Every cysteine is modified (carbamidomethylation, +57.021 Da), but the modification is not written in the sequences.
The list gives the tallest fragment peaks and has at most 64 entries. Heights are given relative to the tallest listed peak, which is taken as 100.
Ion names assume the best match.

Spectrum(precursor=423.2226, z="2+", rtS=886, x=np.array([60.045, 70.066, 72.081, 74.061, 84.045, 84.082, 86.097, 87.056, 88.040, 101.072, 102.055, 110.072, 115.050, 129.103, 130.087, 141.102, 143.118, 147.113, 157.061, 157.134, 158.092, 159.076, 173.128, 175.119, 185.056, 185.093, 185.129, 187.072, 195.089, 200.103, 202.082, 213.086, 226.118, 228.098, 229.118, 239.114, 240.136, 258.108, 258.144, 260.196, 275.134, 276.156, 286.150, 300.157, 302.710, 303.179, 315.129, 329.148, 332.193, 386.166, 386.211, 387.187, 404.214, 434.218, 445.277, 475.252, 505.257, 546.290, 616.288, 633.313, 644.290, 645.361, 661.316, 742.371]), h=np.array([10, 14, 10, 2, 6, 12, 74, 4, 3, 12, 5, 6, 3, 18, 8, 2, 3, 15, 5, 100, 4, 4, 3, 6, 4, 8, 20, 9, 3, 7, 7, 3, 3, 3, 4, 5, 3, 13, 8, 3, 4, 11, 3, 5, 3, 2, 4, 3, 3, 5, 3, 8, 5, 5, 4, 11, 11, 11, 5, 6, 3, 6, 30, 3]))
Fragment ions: 147.11 -> y1, 276.16 -> y2, 404.21 -> y3, 475.25 -> y4, 546.29 -> y5, 661.32 -> y6, 185.13 -> b2, 300.16 -> b3, 129.10 -> y1-H2O, 130.09 -> y1-NH3, 258.14 -> y2-H2O, 387.19 -> y3-NH3, 644.29 -> y6-NH3, 157.13 -> a2, 159.08 -> internal-DA-CO, 187.07 -> internal-DA, 200.10 -> internal-AQ, 229.12 -> internal-LD, 258.11 -> internal-QE, 329.15 -> internal-AQE, 386.17 -> internal-DAAQ, 84.05 -> immonium E-H2O, 84.08 -> immonium K-NH3, 86.10 -> immonium L/I, 88.04 -> immonium D, 101.07 -> immonium Q, 102.06 -> immonium E
Matches:
- ALDAAQEK: 99%
Modified residues: none | Molecular formula: C35H60N10O14 | Monoisotopic mass: 844.4290 Da

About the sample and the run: The study covers Caenorhabditis elegans and Homo sapiens. Proteins were digested with trypsin. Recorded with HCD fragmentation (instrument: Q Exactive HF).